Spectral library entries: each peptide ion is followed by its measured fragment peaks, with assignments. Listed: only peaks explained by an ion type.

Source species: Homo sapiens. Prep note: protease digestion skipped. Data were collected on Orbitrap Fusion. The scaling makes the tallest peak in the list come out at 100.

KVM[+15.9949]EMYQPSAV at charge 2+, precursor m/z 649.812
BEGIN PEAKS
101.071=2 "imm(Q)"
118.086=4 "y1"
157.097=4 "int PS-CO"
159.076=1 "int SA"
167.081=6 "int PS-H2O"
185.092=5 "int PS"
189.123=6 "y2"
238.119=6 "int PSA-H2O"
256.130=4 "int PSA"
277.085=3 "int M[+15.9949]E"
311.208=1 "b3-CH4SO"
373.208=43 "y4"
375.206=3 "b3"
376.154=2 "int VM[+15.9949]E"
463.710=5 "b7 2+"
504.249=3 "b4"
546.748=3 "b9-H2O 2+"
734.356=3 "b6-CH4SO"
770.361=2 "a6"
798.353=7 "b6"
862.413=13 "b7-CH4SO"
909.388=3 "b7-NH3"
926.413=91 "b7"
1023.460=4 "b8"
1110.496=21 "b9"
1163.525=49 "b10-H2O"
1181.536=40 "b10"
1298.613=100 "precursor"
END PEAKS
Confidence: very high

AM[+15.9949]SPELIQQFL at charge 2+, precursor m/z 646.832
BEGIN PEAKS
101.070=7 "imm(Q)"
120.080=45 "imm(F)"
132.102=9 "y1"
155.081=2 "b2-CH4SO"
185.092=3 "int SP"
199.107=2 "int PE-CO"
219.079=8 "b2"
227.102=8 "int PE"
227.174=3 "int LI"
242.114=4 "b3-CH4SO"
242.149=4 "int IQ"
248.139=5 "int QF-CO"
257.125=7 "int QQ"
276.134=3 "int QF"
279.170=27 "y2"
288.101=2 "b3-H2O"
296.124=4 "int SPE-H2O"
306.111=8 "b3"
314.134=7 "int SPE"
340.186=18 "int PEL"
389.220=4 "y3-H2O"
404.193=4 "int QQF"
407.229=19 "y3"
427.218=4 "int SPEL"
453.271=4 "int PELI"
517.278=17 "y4-H2O"
518.262=5 "y4-NH3"
532.207=12 "b5"
535.288=58 "y4"
627.280=19 "b6-H2O"
694.377=5 "b7-CH4SO"
709.390=3 "int PELIQQ"
730.375=5 "a7"
740.365=19 "b7-H2O"
758.375=100 "b7"
761.456=9 "y6"
868.431=5 "b8-H2O"
886.433=33 "b8"
987.549=7 "y8"
997.467=4 "b9-NH3"
1014.492=59 "b9"
1161.559=63 "b10"
1292.652=30 "precursor"
END PEAKS
Confidence: very high

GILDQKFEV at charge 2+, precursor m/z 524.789
BEGIN PEAKS
84.044=2 "imm(E-H2O)"
84.081=7 "imm(K-NH3)"
86.096=39 "imm(L/I)"
101.071=3 "imm(Q)"
102.055=1 "imm(E)"
118.086=13 "y1"
120.081=5 "imm(F)"
143.118=48 "a2"
171.113=18 "b2"
229.118=10 "y2-H2O"
244.093=4 "int DQ"
247.129=3 "y2"
257.161=2 "int QK"
277.119=2 "int FE"
284.197=7 "b3"
357.177=4 "int LDQ"
372.188=2 "int DQK"
399.224=3 "b4"
404.230=2 "int QKF"
485.272=2 "int LDQK"
519.257=6 "int DQKF"
522.293=7 "y4"
527.284=2 "b5"
533.273=2 "int QKFE"
632.341=9 "y5-H2O"
650.351=12 "y5"
747.368=2 "y6-H2O"
765.377=34 "y6"
784.433=2 "b7-H2O"
802.446=12 "b7"
860.453=4 "y7-H2O"
861.443=1 "y7-NH3"
878.462=77 "y7"
903.494=4 "a8"
931.488=51 "b8"
1048.569=100 "precursor"
END PEAKS
Confidence: very high

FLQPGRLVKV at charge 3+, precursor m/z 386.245
BEGIN PEAKS
84.043=4 "imm(Q-NH3)"
84.081=10 "imm(K-NH3)"
86.096=23 "imm(L/I)"
101.071=6 "imm(Q)"
112.087=2 "imm(R-NH3)"
118.086=3 "y1"
120.081=84 "imm(F)"
229.155=2 "y2-NH3"
233.165=40 "a2"
242.150=5 "int LQ"
246.181=5 "y2"
261.160=11 "b2"
311.183=6 "int PGR"
389.220=3 "b3"
424.268=3 "int PGRL"
523.336=5 "int PGRLV"
651.430=18 "int PGRLVK"
671.457=6 "y6"
768.509=100 "y7"
896.568=47 "y8"
1009.652=35 "y9"
END PEAKS
Confidence: very high

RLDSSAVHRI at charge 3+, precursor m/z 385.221
BEGIN PEAKS
110.071=3 "imm(H)"
270.193=1 "b2"
288.203=2 "y2"
425.262=13 "y3"
454.241=1 "b4-H2O"
472.252=3 "b4"
524.331=8 "y4"
531.289=3 "a5"
541.274=4 "b5-H2O"
559.284=6 "b5"
595.369=3 "y5"
602.326=5 "a6"
630.321=9 "b6"
729.388=1 "b7"
1153.643=100 "precursor"
END PEAKS
Confidence: very high

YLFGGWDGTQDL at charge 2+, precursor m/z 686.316
BEGIN PEAKS
120.081=19 "imm(F)"
132.102=27 "y1"
136.075=39 "imm(Y)"
159.092=24 "imm(W)"
205.098=10 "int FG"
247.129=64 "y2"
249.160=58 "a2"
277.154=46 "b2"
424.223=28 "b3"
448.196=13 "int FGGW"
533.255=24 "y5"
648.286=33 "y6"
724.344=60 "b6"
839.372=39 "b7"
896.402=16 "b8"
948.408=27 "y9"
979.432=24 "b9-H2O"
997.441=22 "b9"
1107.495=18 "b10-H2O"
1125.501=87 "b10"
1240.527=100 "b11"
END PEAKS
Confidence: very high